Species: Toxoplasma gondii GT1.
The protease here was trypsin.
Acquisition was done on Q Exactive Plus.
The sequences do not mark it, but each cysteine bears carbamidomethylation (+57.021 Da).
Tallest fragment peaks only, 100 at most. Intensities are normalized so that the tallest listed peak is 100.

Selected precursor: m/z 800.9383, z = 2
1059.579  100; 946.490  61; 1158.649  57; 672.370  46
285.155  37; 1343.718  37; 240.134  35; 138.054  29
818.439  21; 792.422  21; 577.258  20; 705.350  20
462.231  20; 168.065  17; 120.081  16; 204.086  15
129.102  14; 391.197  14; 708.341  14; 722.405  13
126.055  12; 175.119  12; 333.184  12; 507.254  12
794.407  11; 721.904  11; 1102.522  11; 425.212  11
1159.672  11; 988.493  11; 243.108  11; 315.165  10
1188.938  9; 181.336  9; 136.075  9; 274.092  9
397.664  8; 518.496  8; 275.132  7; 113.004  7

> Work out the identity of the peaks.
y1 = 175.12 | y3 = 333.18 | y4 = 462.23 | y5 = 577.26 | y6 = 705.35 | y7 = 818.44 | y8 = 946.49 | y9 = 1059.58 | y10 = 1158.65 | y12 = 1343.72 | y12²⁺ = 672.37 | y13²⁺ = 721.90 | b4 = 315.17 | b3-H2O = 240.13 | b5-H2O = 425.21 | p-NH3²⁺ = 792.42 | internal VGQ = 285.16 | y13²⁺ isotope = 722.41

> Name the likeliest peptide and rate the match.
1. GTVGQVIQLKDETGR, probability 99%